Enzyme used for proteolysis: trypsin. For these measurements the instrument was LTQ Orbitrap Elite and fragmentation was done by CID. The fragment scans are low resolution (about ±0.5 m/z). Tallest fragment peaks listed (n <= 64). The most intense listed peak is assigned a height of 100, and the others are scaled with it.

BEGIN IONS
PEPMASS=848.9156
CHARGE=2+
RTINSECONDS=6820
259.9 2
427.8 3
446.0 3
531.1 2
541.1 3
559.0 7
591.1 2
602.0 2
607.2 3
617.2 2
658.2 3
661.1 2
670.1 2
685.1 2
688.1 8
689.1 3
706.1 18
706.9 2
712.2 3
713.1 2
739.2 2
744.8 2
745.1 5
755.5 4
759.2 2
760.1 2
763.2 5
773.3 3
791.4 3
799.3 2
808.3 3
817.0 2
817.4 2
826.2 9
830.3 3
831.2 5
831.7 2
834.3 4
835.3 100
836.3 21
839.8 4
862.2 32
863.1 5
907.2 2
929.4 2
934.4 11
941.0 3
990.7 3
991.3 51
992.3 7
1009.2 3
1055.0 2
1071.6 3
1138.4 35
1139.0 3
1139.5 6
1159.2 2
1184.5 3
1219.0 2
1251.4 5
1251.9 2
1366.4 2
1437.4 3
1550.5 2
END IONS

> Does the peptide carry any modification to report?
No, none.

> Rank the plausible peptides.
DASGDLFGVPMEAFLK - confident

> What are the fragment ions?
259.9 y2; 607.2 y5; 835.3 y7; 934.4 y8; 991.3 y9; 1138.4 y10; 712.2 y13 2+; 791.4 y15 2+; 446.0 b5; 559.0 b6; 706.1 b7; 763.2 b8; 862.2 b9; 1437.4 b14; 1550.5 b15; 541.1 b6-H2O; 688.1 b7-H2O; 745.1 b8-H2O; 531.1 a6; 834.3 a9; 839.8 precursor-H2O 2+; 836.3 y7 M+1; 863.1 b9 M+1; 992.3 y9 M+1

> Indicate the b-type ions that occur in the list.
b5, b6, b7, b8, b9, b14 and b15.